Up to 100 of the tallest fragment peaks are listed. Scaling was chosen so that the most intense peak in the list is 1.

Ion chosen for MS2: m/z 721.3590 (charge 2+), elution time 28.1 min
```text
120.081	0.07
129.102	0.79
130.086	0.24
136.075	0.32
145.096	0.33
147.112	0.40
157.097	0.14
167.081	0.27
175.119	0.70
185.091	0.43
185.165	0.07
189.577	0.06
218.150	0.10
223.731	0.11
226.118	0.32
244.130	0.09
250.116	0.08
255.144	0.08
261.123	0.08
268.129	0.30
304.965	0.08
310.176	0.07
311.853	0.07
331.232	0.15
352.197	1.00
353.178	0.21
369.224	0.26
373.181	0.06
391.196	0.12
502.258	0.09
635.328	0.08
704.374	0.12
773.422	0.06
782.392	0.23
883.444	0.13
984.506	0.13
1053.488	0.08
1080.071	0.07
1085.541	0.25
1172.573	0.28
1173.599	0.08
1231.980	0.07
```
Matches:
* TAPSTTTSSNYLAK: 0.99
PTMs: none
Molecular formula: C61H100N16O24
Calculated monoisotopic mass: 1440.7096 Da
Precursor mass error: -4.3 ppm
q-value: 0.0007
Source protein: Ubinuclein-2 (Ubn2, Q80WC1)
Location: 971-984
Precursor neutral mass: 1440.703 Da
Peak assignments:
- 129.102: y1-H2O
- 130.086: y1-NH3
- 136.075: imm(Y)
- 145.096: a2
- 147.112: y1
- 218.150: y2
- 331.232: y3
- 391.196: internal NYL
- 635.328: y12++
- 782.392: y7
- 883.444: y8
- 984.506: y9
- 1085.541: y10
- 1172.573: y11

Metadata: The sample was obtained from Mus musculus. Recorded for this sample: material: male germ cells; fraction: fraction 2. The enzyme used for digestion was trypsin. Instrument and fragmentation method: Q Exactive HF, HCD.